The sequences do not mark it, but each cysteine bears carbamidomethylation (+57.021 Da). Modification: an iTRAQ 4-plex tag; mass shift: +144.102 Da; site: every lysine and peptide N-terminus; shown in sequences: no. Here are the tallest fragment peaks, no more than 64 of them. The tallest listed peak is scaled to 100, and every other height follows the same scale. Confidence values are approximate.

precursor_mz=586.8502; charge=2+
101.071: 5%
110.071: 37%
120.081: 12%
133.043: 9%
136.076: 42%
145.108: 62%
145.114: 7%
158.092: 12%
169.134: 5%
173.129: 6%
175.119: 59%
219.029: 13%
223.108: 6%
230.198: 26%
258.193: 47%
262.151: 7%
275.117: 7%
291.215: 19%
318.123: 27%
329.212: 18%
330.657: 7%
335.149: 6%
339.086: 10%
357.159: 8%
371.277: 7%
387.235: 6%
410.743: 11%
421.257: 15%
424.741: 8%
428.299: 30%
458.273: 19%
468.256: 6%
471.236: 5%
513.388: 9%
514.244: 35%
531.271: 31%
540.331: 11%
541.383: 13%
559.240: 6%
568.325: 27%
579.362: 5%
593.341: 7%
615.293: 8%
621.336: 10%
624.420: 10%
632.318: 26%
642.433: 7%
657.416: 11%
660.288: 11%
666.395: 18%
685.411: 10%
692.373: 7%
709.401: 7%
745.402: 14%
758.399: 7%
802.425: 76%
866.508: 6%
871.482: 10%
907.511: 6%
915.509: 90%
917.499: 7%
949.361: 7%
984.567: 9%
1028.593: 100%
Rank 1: LLGITPVCR [firm, 99%]
Mods: only the fixed ones; Chemical formula: C49[13C]3H93N14[15N]O13S; Calculated mass: 1171.6869 Da; Cleavages seen: 7 of 8; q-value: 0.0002; Protein match: Probable arginine--tRNA ligase, mitochondrial (Rars2, Q3U186)
Explained peaks:
- 133.043: immonium C(cam)
- 145.108: cleaved tag
- 158.092: y1-NH3
- 175.119: y1
- 230.198: a1
- 258.193: b1
- 318.123: y2-NH3
- 335.149: y2
- 357.159: int(PVC)
- 371.277: b2
- 428.299: b3
- 513.388: a4
- 514.244: y4-NH3
- 531.271: y4
- 541.383: b4
- 615.293: y5-NH3
- 624.420: b5-H2O
- 632.318: y5
- 642.433: b5
- 745.402: y6
- 802.425: y7
- 915.509: y8

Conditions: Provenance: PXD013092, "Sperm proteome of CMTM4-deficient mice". Sample: Mus musculus. Experimental condition: material: sperm; itraq mix: Cmtm4 knockout and wild type. Enzyme: trypsin. Run on Q Exactive.